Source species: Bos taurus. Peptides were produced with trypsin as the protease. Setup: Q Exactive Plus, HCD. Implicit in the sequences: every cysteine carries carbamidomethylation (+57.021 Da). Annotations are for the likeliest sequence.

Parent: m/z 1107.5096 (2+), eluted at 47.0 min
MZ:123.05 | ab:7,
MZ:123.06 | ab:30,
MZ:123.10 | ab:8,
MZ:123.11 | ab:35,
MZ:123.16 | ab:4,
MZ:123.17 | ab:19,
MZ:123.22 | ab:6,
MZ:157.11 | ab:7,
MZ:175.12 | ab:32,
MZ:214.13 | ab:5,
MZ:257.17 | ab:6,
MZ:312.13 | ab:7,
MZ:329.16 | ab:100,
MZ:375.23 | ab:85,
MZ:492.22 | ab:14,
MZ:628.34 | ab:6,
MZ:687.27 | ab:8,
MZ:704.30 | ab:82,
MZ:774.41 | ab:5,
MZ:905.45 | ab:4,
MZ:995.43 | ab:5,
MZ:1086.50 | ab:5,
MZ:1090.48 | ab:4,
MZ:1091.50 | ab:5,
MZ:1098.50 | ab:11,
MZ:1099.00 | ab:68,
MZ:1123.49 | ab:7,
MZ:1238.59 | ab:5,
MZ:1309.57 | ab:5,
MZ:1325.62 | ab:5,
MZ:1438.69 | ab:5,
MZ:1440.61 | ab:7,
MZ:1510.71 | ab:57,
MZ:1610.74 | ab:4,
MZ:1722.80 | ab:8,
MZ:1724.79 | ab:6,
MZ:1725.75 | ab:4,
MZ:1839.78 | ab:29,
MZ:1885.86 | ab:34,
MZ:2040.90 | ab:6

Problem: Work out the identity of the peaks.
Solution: 329.16 b3, 375.23 y3, 704.30 b6, 1099.00 precursor-17^2+, 1510.71 y12, 1885.86 y15, 175.12 y1, 1839.78 b15, 492.22 b4, 1098.50 precursor-18^2+, 1722.80 y14, 687.27 b6-17, 157.11 y1-18, 1123.49 b9, 1440.61 b11, 312.13 b3-17, 2040.90 y17-17, 214.13 b2, 774.41 y7, 1309.57 b10, 995.43 b8, 1610.74 b13, 905.45 y8

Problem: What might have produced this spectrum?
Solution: RGDYPDYQQWMGLNDSIR 99%

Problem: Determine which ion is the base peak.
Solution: The m/z 329.16 peak is b3, meaning the first 3 residues (RGD), charge 1+.

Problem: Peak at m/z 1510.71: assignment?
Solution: The peak at m/z 1510.71 is assigned to y12, which represents the last 12 residues (YQQWMGLNDSIR), charge 1+.